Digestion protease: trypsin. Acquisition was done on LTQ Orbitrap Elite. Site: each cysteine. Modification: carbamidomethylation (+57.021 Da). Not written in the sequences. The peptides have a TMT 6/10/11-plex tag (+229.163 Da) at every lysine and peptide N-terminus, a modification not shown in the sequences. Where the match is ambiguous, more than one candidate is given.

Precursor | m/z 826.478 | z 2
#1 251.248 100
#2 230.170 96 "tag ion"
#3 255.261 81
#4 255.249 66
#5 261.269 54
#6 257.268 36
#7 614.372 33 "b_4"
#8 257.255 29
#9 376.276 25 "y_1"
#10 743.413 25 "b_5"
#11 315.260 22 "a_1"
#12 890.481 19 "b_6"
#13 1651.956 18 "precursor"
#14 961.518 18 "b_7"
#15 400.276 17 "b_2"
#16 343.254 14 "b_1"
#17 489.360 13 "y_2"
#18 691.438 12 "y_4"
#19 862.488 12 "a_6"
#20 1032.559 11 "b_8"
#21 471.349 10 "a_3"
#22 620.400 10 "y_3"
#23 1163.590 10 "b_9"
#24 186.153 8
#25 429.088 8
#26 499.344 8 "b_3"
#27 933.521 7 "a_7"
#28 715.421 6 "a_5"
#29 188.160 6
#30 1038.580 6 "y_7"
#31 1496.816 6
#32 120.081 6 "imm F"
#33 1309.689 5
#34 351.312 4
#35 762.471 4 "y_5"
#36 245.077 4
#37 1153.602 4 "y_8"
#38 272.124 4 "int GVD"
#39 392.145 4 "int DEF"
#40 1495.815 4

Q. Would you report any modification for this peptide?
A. Negative.

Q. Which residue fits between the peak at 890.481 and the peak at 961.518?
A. Observed 71.037, residue mass 71.037, matched to alanine (A).

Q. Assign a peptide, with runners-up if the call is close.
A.
* IGVDEFAAMIK, firm

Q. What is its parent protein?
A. Parvalbumin (A0A3Q2CD15), residues 118 to 128.

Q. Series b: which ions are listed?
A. b1, b2, b3, b4, b5, b6, b7, b8 and b9.